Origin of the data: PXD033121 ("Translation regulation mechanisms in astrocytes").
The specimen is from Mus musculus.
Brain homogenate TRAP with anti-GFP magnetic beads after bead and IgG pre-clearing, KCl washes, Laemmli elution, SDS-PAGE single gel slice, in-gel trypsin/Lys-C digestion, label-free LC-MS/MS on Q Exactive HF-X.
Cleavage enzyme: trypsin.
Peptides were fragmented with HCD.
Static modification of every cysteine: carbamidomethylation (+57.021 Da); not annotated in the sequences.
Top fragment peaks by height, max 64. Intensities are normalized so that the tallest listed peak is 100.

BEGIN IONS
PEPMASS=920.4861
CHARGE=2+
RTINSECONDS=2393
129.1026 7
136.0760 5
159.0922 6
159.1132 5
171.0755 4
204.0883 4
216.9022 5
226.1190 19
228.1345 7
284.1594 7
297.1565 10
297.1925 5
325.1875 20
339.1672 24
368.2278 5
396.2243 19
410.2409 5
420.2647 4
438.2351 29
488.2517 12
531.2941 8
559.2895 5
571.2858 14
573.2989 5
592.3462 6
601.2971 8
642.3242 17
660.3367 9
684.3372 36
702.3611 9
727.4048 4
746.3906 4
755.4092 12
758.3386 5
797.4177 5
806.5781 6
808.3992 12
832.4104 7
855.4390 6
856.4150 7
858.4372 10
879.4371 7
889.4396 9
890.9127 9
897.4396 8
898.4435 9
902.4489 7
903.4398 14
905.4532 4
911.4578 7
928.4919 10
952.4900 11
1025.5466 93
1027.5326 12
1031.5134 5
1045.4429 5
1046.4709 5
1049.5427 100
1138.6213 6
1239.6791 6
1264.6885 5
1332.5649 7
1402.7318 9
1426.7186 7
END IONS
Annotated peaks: 928.49 is y8, 1025.55 is y9 +P, 1138.62 is y10 +I, 1239.68 is y11 +T, 1402.73 is y12 +Y, 339.17 is b3 +[Acetyl]-APQ, 438.24 is b4 +V, 601.30 is b5 +Y, 746.39 is b13(2+), 129.10 is y1-H2O, 911.46 is y8-NH3, 855.44 is y15-NH3(2+), 684.34 is b6-H2O, 797.42 is b7-H2O, 410.24 is a4, 573.30 is a5, 325.19 is internal PQV, 488.25 is internal PQVY, 136.08 is immonium Y
Call: [Acetyl]-APQVYTIPPPKEQMAK
Estimated probability: 0.35
Next best: anything else (confidence 0.65)